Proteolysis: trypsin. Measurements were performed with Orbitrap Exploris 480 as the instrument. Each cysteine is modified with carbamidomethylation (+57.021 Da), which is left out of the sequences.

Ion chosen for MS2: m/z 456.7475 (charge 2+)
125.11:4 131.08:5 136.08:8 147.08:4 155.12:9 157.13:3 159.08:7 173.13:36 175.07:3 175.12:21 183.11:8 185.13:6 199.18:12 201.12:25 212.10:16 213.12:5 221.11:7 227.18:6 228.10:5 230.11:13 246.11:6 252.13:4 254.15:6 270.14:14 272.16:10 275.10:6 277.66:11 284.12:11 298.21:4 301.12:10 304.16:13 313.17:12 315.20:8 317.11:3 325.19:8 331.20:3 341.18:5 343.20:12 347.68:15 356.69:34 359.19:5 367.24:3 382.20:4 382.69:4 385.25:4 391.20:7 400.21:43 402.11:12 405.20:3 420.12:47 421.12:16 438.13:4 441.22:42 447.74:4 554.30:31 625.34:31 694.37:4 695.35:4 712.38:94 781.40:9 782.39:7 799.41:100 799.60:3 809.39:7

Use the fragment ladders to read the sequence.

The precursor appears at m/z 456.7475 with charge 2+; its neutral mass is 911.480 Da.

We read the y series from the C-terminus, starting from water plus a proton (19.018):
y1 175.12: +156.10 = R
y2 304.16: +129.04 = E
y3 441.22: +137.06 = H
y4 554.30: +113.08 = L/I
y5 625.34: +71.04 = A
y6 712.38: +87.04 = S
y7 799.41: +87.03 = S
Gap between the last y ion and the whole peptide (MH+): 113.08 = L/I

The b series goes from the N-terminus, and its starting value is a proton (1.007):
b2 201.12: +200.11 = a gap consistent with L/I + S, or T + V
b4 359.19: +158.07 = a gap consistent with A + S, or G + T

The peptide matched here is LSSALHER; its mass is calculated as 911.482 Da. The ladders do not distinguish L from I.

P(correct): 99%
Assignments:
799.41 y7+
712.38 y6+
400.21 y7++
441.22 y3+
173.13 a2+
356.69 y6++
625.34 y5+
554.30 y4+
201.12 b2+
175.12 y1+
347.68 y6-H2O++
270.14 b3-H2O+
304.16 y2+
313.17 y5++
277.66 y4++
272.16 SAL internal
781.40 y7-H2O+
183.11 b2-H2O+
391.20 y7-H2O++
782.39 y7-NH3+
159.08 SA internal
254.15 SAL-H2O internal
246.11 SSA internal
185.13 AL internal
359.19 b4+
228.10 SSA-H2O internal
131.08 SA-CO internal
341.18 b4-H2O+
695.35 y6-NH3+
694.37 y6-H2O+
147.08 SS-CO internal
447.74 prec-H2O++
331.20 a4+
157.13 AL-CO internal
175.07 SS internal